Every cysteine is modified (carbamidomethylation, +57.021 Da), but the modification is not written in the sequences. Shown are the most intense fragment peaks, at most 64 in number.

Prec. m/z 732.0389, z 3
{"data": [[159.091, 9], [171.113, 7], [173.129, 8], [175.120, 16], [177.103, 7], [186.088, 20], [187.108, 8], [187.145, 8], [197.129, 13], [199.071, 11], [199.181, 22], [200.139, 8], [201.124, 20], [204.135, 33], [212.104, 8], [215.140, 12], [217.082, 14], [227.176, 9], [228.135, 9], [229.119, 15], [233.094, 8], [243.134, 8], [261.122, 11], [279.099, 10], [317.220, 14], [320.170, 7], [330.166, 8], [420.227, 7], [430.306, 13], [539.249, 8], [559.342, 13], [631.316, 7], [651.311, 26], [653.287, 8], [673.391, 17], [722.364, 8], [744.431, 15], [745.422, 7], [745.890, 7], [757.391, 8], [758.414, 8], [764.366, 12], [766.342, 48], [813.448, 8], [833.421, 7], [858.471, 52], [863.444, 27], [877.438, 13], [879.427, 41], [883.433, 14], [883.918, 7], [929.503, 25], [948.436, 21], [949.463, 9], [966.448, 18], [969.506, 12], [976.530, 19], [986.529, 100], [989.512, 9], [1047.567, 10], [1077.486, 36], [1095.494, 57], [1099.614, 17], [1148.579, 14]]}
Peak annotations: 171.11 = int LG | 186.09 = int AN | 187.11 = y2-NH3 | 199.07 = int SE-H2O | 199.18 = int LL-CO | 201.12 = a2 | 204.14 = y2 | 212.10 = b4++ | 215.14 = int EL-CO | 217.08 = int SE | 227.18 = int LL | 229.12 = b2 | 243.13 = int EL | 317.22 = y3 | 330.17 = int LSE | 430.31 = y4 | 539.25 = b10-H2O++ | 559.34 = y5 | 651.31 = b6 | 673.39 = y6 | 744.43 = y7 | 766.34 = b7 | 858.47 = y8 | 879.43 = b8 | 929.50 = y9 | 948.44 = b9-H2O | 966.45 = b9 | 969.51 = y10-NH3 | 986.53 = y10 | 1077.49 = b10-H2O | 1095.49 = b10 | 1099.61 = y11
Peptide candidates: {"(fo)-ISHGEVDLSELGANANELLGK": 0.45, "IS(fo)HGEVDLSELGANANELLGK": 0.35}
Precursor neutral mass: 2193.095 Da

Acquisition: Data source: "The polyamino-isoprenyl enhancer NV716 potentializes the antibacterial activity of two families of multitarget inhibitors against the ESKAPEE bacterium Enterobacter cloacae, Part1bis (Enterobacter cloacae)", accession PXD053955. Sampled organism(s): Enterobacter cloacae. Recorded for this sample: strain: ATCC 23355; material: cell lysate; extract: streptavidin enrichment of click-labelled proteins. Protease for the digest: trypsin. The instrument used was Q Exactive Plus. Note that fragments of known charge are reported as if singly charged.